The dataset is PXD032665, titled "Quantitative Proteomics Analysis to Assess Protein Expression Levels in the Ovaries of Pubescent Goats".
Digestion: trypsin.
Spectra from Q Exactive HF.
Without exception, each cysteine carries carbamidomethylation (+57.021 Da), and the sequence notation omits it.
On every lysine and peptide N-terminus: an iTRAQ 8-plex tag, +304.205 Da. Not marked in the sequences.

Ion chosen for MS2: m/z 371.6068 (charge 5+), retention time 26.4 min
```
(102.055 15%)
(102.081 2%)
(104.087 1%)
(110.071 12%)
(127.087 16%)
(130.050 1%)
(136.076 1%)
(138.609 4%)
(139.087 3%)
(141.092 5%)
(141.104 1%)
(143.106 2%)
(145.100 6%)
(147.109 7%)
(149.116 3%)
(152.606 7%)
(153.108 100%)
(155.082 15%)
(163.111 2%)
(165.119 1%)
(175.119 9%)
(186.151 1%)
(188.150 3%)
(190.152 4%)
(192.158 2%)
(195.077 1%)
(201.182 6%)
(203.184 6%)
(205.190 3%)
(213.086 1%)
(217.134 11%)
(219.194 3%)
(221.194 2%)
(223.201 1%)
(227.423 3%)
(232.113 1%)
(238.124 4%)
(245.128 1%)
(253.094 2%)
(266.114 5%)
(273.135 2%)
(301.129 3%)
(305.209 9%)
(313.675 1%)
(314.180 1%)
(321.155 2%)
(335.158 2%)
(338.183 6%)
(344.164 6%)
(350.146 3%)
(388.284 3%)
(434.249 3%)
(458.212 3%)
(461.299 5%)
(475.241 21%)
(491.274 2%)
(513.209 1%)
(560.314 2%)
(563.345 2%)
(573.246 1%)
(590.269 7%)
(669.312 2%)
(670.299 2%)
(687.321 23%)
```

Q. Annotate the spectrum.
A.
175.119	y1
338.183	y2
475.241	y3
238.124	y3²⁺
590.269	y4
687.321	y5
344.164	y5²⁺
560.314	y6²⁺
491.274	b2
321.155	y2-NH3
458.212	y3-NH3
573.246	y4-NH3
669.312	y5-H2O
670.299	y5-NH3
335.158	y5-H2O²⁺
350.146	int PDH
513.209	int PDHY
102.055	imm(E)
110.071	imm(H)
136.076	imm(Y)

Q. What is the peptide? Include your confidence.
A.
1. EGPFKPDHYR, 99%